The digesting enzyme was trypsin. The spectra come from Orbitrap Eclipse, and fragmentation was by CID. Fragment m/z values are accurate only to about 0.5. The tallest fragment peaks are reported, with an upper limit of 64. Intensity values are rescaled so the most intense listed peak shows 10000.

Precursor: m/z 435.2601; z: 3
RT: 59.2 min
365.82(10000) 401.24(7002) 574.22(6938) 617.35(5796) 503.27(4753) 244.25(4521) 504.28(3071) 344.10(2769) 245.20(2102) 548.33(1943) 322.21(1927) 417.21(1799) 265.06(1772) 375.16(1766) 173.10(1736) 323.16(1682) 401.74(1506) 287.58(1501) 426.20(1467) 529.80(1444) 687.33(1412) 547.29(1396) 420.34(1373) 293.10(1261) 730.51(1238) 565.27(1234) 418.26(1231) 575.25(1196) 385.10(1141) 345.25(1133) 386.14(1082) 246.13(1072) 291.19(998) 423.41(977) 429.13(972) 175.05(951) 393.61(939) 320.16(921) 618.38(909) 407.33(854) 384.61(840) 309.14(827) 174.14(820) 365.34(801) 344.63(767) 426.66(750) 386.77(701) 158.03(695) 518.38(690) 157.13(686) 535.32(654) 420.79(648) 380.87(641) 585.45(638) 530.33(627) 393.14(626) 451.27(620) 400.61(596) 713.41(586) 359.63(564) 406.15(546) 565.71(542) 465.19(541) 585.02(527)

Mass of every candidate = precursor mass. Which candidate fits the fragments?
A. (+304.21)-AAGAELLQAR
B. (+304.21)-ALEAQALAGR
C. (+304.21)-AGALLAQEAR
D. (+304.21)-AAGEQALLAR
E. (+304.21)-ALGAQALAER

C fits best. Matched fragment ions of the b and y series: 9 for A, 5 for B, 13 for C, 7 for D and 7 for E.

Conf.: firm
Peak annotations:
m/z 157.13: y(1)-H2O
m/z 158.03: y(1)-NH3
m/z 175.05: y(1)
m/z 246.13: y(2)
m/z 287.58: y(5)++
m/z 344.10: y(6)++
m/z 365.82: b(5)++
m/z 375.16: y(3)
m/z 400.61: y(7)++
m/z 401.74: b(6)++
m/z 503.27: y(4)
m/z 529.80: b(8)++
m/z 565.27: b(9)++
m/z 574.22: y(5)
m/z 575.25: y(5) M+1
m/z 617.35: b(4)
m/z 618.38: b(4) M+1
m/z 687.33: y(6)
m/z 730.51: b(5)